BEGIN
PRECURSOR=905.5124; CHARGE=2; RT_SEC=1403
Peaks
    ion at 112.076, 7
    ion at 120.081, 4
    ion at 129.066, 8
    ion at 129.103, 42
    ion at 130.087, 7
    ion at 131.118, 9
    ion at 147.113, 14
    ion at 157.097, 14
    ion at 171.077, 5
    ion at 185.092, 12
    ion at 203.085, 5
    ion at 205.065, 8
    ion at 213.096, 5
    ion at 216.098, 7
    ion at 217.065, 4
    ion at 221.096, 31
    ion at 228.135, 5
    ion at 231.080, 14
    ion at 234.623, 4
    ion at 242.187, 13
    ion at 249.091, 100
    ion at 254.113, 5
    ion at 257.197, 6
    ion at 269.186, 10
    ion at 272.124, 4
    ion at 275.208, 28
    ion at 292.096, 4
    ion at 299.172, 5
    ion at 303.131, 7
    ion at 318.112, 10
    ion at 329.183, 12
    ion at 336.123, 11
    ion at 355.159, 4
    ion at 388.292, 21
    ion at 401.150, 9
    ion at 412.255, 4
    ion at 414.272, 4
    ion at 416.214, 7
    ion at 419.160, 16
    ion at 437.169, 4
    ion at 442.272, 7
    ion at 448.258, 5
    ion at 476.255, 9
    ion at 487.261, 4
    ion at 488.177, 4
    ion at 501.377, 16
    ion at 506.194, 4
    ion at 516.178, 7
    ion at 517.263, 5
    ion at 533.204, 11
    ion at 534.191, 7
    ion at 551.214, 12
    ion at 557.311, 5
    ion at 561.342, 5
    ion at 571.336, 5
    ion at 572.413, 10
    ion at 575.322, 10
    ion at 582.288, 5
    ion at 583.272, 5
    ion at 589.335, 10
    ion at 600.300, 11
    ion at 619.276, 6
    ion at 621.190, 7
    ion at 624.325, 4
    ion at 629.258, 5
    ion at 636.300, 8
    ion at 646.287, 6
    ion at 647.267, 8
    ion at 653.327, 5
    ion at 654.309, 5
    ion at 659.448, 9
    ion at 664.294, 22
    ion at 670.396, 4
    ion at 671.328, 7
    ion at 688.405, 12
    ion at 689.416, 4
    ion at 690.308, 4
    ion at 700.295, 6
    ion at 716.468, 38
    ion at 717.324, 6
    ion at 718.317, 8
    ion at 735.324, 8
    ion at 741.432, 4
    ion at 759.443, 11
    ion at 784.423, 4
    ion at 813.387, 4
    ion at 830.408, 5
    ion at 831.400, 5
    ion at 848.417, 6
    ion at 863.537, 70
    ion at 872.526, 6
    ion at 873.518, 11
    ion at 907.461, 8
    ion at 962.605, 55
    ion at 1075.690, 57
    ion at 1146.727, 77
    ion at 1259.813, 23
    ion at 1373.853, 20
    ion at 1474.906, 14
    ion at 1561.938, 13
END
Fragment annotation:
147.113 y1+
275.208 y2+
388.292 y3+
501.377 y4+
572.413 y5+
659.448 y6+
716.468 y7+
863.537 y8+
962.605 y9+
1075.690 y10+
1146.727 y11+
1259.813 y12+
1373.853 y13+
1474.906 y14+
1561.938 y15+
249.091 b2+
336.123 b3+
437.169 b4+
551.214 b5+
664.294 b6+
848.417 b8+
129.103 y1-H2O+
130.087 y1-NH3+
257.197 y2-H2O+
185.092 b2-CH4SO+
231.080 b2-H2O+
272.124 b3-CH4SO+
318.112 b3-H2O+
419.160 b4-H2O+
533.204 b5-H2O+
534.191 b5-NH3+
600.300 b6-CH4SO+
646.287 b6-H2O+
647.267 b6-NH3+
717.324 b7-H2O+
784.423 b8-CH4SO+
830.408 b8-H2O+
831.400 b8-NH3+
221.096 a2+
636.300 a6+
873.518 precursor-CH4SO++
216.098 int TN
228.135 int NL
242.187 int LK
299.172 int NLA
303.131 int STN
329.183 int TNL
412.255 int NLAL
416.214 int STNL
120.081 imm F
Suggested sequence: M[Oxidation]TSTNLALVFGSALLKK (prob. 99%)
Molecular formula: C81H140N20O24S
Backbone bonds with an ion: 15 of 16
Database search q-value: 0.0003
Organism: Homo sapiens
Order not fixed by the main ion series: M1-T2

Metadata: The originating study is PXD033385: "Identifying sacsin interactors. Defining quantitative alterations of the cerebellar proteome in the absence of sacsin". Organisms in this study: Homo sapiens and Mus musculus. Digest: trypsin. Fragmentation | HCD.